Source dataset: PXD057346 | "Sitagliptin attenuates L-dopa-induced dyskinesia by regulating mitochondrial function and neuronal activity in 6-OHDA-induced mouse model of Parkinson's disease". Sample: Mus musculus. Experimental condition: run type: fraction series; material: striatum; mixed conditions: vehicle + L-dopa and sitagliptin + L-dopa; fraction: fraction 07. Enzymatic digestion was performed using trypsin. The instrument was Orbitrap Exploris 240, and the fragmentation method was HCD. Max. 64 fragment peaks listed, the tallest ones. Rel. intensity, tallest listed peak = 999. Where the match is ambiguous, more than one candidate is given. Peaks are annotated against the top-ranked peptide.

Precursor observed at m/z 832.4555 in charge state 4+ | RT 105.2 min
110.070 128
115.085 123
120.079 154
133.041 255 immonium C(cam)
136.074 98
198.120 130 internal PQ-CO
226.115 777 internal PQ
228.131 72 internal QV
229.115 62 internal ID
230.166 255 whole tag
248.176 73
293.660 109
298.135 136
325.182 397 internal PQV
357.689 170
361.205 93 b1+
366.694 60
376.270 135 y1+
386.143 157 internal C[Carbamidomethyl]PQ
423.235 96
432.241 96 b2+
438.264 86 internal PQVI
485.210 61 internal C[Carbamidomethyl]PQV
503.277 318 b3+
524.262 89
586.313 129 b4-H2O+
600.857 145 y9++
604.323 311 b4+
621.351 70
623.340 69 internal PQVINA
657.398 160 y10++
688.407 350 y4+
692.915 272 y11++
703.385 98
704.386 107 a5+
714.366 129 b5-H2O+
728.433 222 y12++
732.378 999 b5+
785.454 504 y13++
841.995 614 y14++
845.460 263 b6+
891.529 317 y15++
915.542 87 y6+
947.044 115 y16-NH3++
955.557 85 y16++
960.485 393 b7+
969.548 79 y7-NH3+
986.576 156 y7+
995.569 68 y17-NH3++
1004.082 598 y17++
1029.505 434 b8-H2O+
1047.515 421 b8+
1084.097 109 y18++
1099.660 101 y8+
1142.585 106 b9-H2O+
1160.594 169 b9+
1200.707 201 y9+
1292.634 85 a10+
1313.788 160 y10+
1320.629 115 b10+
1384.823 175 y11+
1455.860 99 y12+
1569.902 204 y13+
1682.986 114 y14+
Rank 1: [TMT6plex]-MAATQIDSLC[Carbamidomethyl]PQVINAALTLAARPQSK[TMT6plex]
Confidence in the match: firm
Modified residues: a TMT 6/10/11-plex tag on the N-terminus, carbamidomethylation on C10 and a TMT 6/10/11-plex tag on K27 | Precursor mass error: -9.8 ppm | Cleavages seen: 23 of 26 | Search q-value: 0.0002 | From protein: Catenin alpha-2 (Ctnna2, Q61301) | Location: 450-476 | Protein's organism: Mus musculus | Measured neutral mass: 3325.793 Da | Order not shown by the fragments: A22-R23, P24-S26